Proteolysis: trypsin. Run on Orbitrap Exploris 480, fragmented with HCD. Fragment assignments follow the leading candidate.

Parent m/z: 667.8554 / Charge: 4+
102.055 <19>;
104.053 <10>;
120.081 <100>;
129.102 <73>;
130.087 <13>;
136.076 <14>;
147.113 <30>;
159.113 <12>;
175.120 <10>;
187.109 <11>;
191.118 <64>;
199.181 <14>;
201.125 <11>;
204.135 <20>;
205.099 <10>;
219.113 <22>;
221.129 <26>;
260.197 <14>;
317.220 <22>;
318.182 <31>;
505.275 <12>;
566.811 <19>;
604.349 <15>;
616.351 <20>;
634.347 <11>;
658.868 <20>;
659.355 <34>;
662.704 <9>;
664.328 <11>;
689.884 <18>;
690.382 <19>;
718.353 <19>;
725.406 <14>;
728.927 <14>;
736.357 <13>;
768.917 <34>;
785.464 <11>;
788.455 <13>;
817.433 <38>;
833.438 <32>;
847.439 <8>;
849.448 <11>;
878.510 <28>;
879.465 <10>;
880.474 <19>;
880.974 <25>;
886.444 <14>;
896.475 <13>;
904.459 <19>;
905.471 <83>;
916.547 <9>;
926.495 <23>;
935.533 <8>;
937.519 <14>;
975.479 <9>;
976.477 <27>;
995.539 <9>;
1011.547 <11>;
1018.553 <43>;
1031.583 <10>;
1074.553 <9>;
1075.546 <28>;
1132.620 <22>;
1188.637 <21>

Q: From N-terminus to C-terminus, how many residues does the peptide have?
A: 26 residues.

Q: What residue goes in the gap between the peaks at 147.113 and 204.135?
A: A gap of 57.022 fits glycine (G), residue mass 57.021.

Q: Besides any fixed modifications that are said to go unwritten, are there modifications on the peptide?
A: No, nothing to report.

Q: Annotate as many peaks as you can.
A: y1 at 147.113; y2 at 204.135; y3 at 317.220; y3^2 at 159.113; y8 at 788.455; y9 at 916.547; y10 at 1031.583; y11 at 1132.620; y11^2 at 566.811; y12^2 at 616.351; y13^2 at 689.884; y14^2 at 725.406; y15^2 at 768.917; y16^2 at 833.438; y18^2 at 926.495; y20^2 at 1011.547; b2 at 219.113; b7 at 718.353; b8 at 817.433; b9 at 904.459; y1-H2O at 129.102; y1-NH3 at 130.087; y2-NH3 at 187.109; b9-H2O at 886.444; a2 at 191.118; VT internal at 201.125; AFV internal at 318.182; immonium E at 102.055; immonium F at 120.081; y13^2+i at 690.382

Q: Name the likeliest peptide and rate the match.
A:
1. AFNDAKAVSVESAFVTDKTADAILGK, probability 0.99

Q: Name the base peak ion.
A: The peak at m/z 120.081 is immonium F: the immonium ion of phenylalanine.

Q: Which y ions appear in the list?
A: y1, y2, y3, y8, y9, y10, y11, y12, y13, y14, y15, y16, y18 and y20.